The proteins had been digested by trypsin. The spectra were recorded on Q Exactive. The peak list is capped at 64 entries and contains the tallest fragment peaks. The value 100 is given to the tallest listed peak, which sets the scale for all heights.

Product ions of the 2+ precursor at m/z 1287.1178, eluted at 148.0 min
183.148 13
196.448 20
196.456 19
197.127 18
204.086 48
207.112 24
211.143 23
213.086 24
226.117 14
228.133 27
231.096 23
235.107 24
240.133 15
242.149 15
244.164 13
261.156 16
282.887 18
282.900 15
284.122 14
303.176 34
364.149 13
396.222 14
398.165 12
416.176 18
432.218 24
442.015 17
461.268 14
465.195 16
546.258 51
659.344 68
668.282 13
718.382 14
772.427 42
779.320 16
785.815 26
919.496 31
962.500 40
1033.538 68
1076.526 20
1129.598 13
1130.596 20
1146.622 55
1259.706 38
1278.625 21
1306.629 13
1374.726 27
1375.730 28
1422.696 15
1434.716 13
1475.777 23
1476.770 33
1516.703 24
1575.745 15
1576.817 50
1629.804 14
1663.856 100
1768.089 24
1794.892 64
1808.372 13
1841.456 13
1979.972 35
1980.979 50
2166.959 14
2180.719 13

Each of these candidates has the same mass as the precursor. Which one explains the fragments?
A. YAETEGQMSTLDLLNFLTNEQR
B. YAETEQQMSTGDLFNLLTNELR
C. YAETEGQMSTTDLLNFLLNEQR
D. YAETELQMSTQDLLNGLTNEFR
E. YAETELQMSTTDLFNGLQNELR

Select C (YAETEGQMSTTDLLNFLLNEQR).

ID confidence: almost certain, 99%
Interpreted peaks: y14 at 1663.86, y8 at 1033.54, y5 at 659.34, y15 at 1794.89, y9 at 1146.62, y4 at 546.26, y13 at 1576.82, y17 isotope at 1980.98, y6 at 772.43, y10 at 1259.71, y17 at 1979.97, y2 at 303.18, y12 isotope at 1476.77, y7 at 919.50, y11 isotope at 1375.73, y11 at 1374.73, internal LN at 228.13, y3 at 432.22, a2 at 207.11, internal ET-H2O at 213.09, b2 at 235.11, y12 at 1475.78, internal ET at 231.10, internal TEGQ at 416.18, b4 at 465.20, internal FL at 261.16, b7 at 779.32, b3 at 364.15, y9-NH3 at 1129.60